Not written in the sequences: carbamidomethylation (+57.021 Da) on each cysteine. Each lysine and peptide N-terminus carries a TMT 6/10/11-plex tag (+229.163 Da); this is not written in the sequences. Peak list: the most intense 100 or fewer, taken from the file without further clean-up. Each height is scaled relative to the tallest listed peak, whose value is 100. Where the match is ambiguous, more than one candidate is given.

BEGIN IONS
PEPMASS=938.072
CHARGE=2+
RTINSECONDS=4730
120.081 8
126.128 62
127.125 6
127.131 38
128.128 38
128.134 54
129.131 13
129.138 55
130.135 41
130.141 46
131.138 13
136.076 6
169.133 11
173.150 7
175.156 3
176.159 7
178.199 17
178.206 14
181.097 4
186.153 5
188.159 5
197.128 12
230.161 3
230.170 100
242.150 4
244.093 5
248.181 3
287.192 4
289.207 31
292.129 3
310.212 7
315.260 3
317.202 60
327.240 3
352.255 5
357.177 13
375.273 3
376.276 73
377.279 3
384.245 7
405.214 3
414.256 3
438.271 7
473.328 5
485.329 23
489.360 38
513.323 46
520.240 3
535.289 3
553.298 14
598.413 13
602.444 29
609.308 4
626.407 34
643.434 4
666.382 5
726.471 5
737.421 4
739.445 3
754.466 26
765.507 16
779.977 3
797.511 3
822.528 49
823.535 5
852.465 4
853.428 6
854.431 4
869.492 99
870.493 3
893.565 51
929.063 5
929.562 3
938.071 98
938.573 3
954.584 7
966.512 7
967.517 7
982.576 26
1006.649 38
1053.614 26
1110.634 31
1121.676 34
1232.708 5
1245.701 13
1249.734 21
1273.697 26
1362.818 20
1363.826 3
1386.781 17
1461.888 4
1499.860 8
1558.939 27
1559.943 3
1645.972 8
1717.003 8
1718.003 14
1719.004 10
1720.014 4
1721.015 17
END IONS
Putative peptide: SPVLQDIAGYLLK
Chance of being right: 99%
Competing matches: nothing close
Modified residues: only the fixed ones
Elemental formula: C82[13C]8H149N17[15N]2O23
Calculated mass: 1874.1283 Da
Protein match: Apolipoprotein B-100 (Apob, E9Q414)
Protein positions: 460-472
Measured neutral mass: 1874.129 Da
Explained peaks:
126.128: tag reporter
127.125: tag reporter
127.131: tag reporter
128.128: tag reporter
128.134: tag reporter
129.131: tag reporter
129.138: tag reporter
130.135: tag reporter
130.141: tag reporter
131.138: tag reporter
136.076: Y immonium
169.133: int PV-CO
197.128: int PV
230.170: tag ion
242.150: int LQ
244.093: int QD
289.207: a1
292.129: int AGY
310.212: int PVL
317.202: b1
357.177: int LQD
376.276: y1
377.279: y1 isotope
405.214: int IAGY
414.256: b2
438.271: int PVLQ
485.329: a3
489.360: y2
513.323: b3
553.298: int PVLQD
598.413: a4
602.444: y3
626.407: b4
666.382: int PVLQDI
726.471: a5
754.466: b5
765.507: y4
779.977: y12++
822.528: y5
823.535: y5 isotope
852.465: b6-NH3
869.492: b6
870.493: b6 isotope
893.565: y6
929.063: p-H2O++
929.562: p-H2O++ isotope
938.071: p++
938.573: p++ isotope
954.584: a7
982.576: b7
1006.649: y7
1053.614: b8
1110.634: b9
1121.676: y8
1232.708: y9-NH3
1245.701: a10
1249.734: y9
1273.697: b10
1362.818: y10
1363.826: y10 isotope
1386.781: b11
1461.888: y11
1499.860: b12
1558.939: y12
1559.943: y12 isotope

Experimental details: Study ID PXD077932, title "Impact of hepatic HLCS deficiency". Source species: Mus musculus. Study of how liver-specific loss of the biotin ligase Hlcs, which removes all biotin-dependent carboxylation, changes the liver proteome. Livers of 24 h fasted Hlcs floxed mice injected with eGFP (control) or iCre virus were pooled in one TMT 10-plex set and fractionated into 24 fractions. Experimental condition: run type: fraction series; material: liver; genotype: Hlcs floxed; time: 24 h fasted; tmt mix: eGFP-injected control and iCre-injected Hlcs liver knockout; fraction: 12. The protease here was trypsin. MS instrument: Orbitrap Fusion Lumos | fragmentation: HCD.